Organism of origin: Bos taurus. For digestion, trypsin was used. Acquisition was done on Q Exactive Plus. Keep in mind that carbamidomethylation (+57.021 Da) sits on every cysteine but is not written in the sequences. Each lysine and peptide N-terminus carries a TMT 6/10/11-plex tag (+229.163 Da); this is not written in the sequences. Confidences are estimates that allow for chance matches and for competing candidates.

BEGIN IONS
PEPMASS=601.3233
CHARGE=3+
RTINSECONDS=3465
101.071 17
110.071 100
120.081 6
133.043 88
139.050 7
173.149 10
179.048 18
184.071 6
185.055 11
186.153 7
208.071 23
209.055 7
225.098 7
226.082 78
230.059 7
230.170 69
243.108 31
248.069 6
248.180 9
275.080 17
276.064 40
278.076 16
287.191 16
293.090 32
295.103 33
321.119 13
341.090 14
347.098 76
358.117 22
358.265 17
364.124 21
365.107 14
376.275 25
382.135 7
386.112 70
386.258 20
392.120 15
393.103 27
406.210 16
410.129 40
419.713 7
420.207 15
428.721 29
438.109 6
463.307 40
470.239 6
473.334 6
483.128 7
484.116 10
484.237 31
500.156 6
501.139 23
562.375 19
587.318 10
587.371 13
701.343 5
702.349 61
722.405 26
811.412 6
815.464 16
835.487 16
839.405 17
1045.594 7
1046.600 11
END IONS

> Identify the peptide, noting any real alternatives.
LEDDHQLCVSK [99%]

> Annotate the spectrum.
[(101.07, "immonium Q"), (110.07, "immonium H"), (133.04, "immonium C(cam)"), (230.17, "tag ion"), (358.27, "y1-H2O"), (376.28, "y1"), (420.21, "b5^2"), (463.31, "y2"), (484.24, "b6^2"), (562.38, "y3"), (587.32, "b3"), (702.35, "b4"), (722.41, "y4"), (811.41, "a5"), (835.49, "y5"), (839.41, "b5")]

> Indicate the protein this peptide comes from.
Vitamin K-dependent protein C (PROC, P00745), residues 165 to 175.

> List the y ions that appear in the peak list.
y1, y2, y3, y4 and y5.

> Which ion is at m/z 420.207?
m/z 420.207 = b5^2; the first 5 residues (LEDDH), charge 2+.